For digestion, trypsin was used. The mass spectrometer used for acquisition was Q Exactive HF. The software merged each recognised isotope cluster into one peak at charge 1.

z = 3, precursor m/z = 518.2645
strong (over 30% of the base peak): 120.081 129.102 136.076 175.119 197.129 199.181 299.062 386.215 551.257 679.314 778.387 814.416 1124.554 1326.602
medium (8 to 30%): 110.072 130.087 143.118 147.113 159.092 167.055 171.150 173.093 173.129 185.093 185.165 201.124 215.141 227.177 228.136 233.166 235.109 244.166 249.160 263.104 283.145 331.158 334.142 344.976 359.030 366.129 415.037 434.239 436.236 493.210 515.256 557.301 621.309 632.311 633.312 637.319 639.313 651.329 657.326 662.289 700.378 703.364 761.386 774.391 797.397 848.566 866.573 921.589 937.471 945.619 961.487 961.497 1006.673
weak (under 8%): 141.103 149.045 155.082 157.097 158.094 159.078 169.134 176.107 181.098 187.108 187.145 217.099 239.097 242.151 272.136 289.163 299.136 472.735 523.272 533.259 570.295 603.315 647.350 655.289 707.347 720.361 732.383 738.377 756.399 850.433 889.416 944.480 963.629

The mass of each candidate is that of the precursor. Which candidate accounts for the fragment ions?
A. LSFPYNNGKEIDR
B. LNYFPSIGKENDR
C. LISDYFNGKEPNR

C.

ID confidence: 99%
Interpreted peaks:
m/z 175.119: y1
m/z 289.163: y2
m/z 386.215: y3
m/z 515.256: y4
m/z 700.378: y6
m/z 814.416: y7
m/z 961.487: y8
m/z 1124.554: y9
m/z 1326.602: y11
m/z 720.361: y12^2+
m/z 227.177: b2
m/z 158.094: y1-NH3
m/z 272.136: y2-NH3
m/z 797.397: y7-NH3
m/z 472.735: y8-NH3^2+
m/z 655.289: y11-NH3^2+
m/z 199.181: a2
m/z 366.129: int. SDY
m/z 120.081: imm(F)
m/z 136.076: imm(Y)